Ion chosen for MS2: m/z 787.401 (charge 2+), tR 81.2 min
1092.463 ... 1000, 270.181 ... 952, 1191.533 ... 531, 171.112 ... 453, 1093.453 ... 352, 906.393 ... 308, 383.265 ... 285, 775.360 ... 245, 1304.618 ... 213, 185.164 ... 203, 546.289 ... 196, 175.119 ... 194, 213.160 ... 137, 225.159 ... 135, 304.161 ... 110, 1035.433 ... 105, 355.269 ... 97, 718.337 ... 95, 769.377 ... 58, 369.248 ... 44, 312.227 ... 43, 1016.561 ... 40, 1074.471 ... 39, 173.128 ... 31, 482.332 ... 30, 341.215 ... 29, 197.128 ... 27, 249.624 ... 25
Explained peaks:
175.119	y1
304.161	y2
546.289	y4
718.337	y6
775.360	y7
906.393	y8
1035.433	y9
1092.463	y10
1191.533	y11
1304.618	y12
171.112	b2
270.181	b3
383.265	b4
482.332	b5
355.269	a4
185.164	VI-CO internal
213.160	VI internal
312.227	VVI internal
369.248	VIVG internal
Possible sequences: {"AVVIVGEMGGDLEER": 0.99}
Mods: none; Chemical formula: C66H112N18O24S; Theoretical neutral mass: 1572.7818 Da; Explained intensity: 88%; Bond coverage: 11 of 14

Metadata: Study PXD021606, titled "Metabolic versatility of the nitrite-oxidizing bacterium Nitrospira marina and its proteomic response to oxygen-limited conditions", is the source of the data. This one is from Nitrospira marina Nb-295. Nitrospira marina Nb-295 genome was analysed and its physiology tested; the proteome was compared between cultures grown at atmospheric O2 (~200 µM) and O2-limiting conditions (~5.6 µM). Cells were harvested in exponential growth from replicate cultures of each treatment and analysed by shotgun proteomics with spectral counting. The sample: strain: Nb-295; material: cells. Digestion: trypsin. For these measurements the instrument was Q Exactive.